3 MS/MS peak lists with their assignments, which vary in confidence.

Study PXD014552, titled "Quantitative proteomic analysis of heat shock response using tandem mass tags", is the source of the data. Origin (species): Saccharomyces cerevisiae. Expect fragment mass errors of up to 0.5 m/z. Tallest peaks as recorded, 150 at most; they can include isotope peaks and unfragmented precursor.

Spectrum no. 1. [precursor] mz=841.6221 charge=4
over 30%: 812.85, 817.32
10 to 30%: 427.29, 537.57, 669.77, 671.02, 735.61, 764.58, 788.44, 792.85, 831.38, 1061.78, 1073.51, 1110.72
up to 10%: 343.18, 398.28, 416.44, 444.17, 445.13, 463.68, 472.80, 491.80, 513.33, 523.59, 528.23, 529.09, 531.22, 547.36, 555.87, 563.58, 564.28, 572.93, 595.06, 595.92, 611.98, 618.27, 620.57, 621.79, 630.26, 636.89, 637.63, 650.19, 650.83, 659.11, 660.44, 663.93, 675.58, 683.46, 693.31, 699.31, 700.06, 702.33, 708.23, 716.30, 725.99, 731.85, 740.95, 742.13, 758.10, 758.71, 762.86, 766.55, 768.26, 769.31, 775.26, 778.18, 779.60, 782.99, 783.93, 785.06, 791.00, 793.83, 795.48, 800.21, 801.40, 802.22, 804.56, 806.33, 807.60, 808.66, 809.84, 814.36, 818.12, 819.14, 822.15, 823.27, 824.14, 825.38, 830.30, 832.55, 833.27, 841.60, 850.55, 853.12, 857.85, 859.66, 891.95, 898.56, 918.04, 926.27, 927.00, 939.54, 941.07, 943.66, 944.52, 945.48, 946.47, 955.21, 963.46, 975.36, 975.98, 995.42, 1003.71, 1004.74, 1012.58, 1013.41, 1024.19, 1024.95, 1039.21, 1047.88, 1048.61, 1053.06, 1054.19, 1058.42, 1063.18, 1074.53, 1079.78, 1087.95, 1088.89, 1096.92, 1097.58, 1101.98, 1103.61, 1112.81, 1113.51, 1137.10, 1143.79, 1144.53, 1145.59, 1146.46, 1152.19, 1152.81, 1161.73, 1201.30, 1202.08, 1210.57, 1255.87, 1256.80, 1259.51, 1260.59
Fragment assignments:
- y10²⁺, 735.61
- y13²⁺, 941.07
- y15²⁺, 1053.06
- y15³⁺, 702.33
- y17³⁺, 764.58
- b2, 444.17
- b5, 716.30
- b6, 831.38
- b7, 944.52
- b7²⁺, 472.80
- b8, 1073.51
- b8²⁺, 537.57
- b9, 1144.53
- b10, 1259.51
- b16²⁺, 1012.58
- y16-H3PO4²⁺, 1061.78
- y17-H3PO4²⁺, 1096.92
- y17-H3PO4³⁺, 731.85
- y19-H3PO4³⁺, 812.85
- b6-NH3, 814.36
- b12-H3PO4²⁺, 693.31
- y5²⁺ or b2-NH3, 427.29
- y7 or y16²⁺, 1110.72
- precursor-H3PO4⁴⁺, 817.32
- b2 M+1, 445.13
- b6 M+1, 832.55
- b7 M+1, 945.48
- b8 M+1, 1074.53
- b10 M+1, 1260.59
Assignment: [+229.1629]-ITSQGDLEADGS[+79.9663]S[+79.9663]DEETEQEPHSK[+229.1629]R
ID confidence: fairly confident, 90%
Source protein: Vacuolar transporter chaperone complex subunit 2 (VTC2, P43585)
Order not fixed by the main ion series: I1-T2, S3-G5, G11-S12, S13-E15, T17-R25

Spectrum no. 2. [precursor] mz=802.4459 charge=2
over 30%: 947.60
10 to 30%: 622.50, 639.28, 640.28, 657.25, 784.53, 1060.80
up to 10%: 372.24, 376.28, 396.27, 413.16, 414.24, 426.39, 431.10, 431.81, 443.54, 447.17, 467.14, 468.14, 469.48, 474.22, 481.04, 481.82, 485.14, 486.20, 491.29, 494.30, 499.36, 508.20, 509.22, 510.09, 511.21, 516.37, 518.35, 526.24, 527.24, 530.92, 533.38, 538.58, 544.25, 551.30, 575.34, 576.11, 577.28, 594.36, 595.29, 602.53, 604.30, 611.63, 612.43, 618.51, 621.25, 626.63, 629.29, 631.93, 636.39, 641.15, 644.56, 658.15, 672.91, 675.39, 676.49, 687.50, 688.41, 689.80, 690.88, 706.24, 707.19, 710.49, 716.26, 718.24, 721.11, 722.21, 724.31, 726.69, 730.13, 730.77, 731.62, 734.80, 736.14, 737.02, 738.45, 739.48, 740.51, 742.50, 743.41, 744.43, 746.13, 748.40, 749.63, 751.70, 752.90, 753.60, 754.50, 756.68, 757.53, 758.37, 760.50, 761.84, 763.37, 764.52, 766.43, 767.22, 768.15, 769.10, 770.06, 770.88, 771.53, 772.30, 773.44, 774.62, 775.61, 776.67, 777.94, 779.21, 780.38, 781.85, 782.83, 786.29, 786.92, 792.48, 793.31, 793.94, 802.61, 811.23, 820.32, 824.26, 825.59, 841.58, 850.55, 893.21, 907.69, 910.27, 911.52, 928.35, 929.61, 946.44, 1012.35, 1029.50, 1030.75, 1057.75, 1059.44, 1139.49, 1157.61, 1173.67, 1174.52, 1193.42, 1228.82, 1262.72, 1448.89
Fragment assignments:
- y4, 784.53
- y5, 947.60
- y6, 1060.80
- b3, 544.25
- b4, 657.25
- b8, 1228.82
- y4-H2O, 766.43
- y8-H2O²⁺, 622.50
- b3-H2O, 526.24
- b4-NH3, 640.28
- y3-NH3 or b4-H2O, 639.28
- b4-NH3 M+1, 641.15
- b4 M+1, 658.15
Assignment: [+229.1629]-INSLYQS[+79.9663]LK[+229.1629]
ID confidence: tentative, 50%

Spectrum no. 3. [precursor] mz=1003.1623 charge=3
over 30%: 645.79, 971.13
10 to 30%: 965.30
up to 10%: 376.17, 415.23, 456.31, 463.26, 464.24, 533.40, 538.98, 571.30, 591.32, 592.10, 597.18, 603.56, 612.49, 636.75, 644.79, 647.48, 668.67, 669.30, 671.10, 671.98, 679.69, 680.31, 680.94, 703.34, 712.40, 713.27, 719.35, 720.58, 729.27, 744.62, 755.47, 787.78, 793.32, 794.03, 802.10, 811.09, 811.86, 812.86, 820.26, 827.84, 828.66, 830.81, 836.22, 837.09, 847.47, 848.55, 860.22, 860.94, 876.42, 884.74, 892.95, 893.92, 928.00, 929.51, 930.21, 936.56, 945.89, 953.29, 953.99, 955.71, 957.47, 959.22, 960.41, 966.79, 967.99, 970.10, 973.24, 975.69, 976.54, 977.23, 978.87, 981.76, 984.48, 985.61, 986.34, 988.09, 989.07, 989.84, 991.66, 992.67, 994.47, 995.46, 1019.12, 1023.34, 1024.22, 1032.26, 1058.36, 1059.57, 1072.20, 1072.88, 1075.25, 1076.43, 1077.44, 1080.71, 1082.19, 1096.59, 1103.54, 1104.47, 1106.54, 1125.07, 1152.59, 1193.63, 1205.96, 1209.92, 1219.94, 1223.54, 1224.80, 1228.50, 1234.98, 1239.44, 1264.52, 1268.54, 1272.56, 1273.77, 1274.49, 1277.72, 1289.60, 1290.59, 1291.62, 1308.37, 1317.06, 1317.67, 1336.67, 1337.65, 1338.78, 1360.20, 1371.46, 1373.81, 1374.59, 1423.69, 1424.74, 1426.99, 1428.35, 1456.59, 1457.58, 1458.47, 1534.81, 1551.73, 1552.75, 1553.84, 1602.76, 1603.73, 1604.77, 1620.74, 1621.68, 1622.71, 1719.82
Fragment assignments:
- y1, 376.17
- y2, 463.26
- y5, 847.47
- y9, 1289.60
- y9²⁺, 645.79
- y14²⁺, 966.79
- b7, 975.69
- b10, 1336.67
- b12, 1551.73
- b13-H3PO4, 1620.74
- b13-H3PO4²⁺, 811.09
- y2 M+1, 464.24
- y5 M+1, 848.55
- b7 M+1, 976.54
- b10 M+1, 1337.65
- b12 M+1, 1552.75
Assignment: [+229.1629]-SVSDELDTFLSQS[+79.9663]PPTFQQQSK[+229.1629]
ID confidence: leaning, 80%
Other contenders: [+229.1629]-SVSDELDTFLS[+79.9663]QSPPTFQQQSK[+229.1629] [doubtful, 10%]; [+229.1629]-SVSDELDTFLSQSPPT[+79.9663]FQQQSK[+229.1629] [doubtful, 5%]
Source protein: Carbon catabolite-derepressing protein kinase (SNF1, P06782)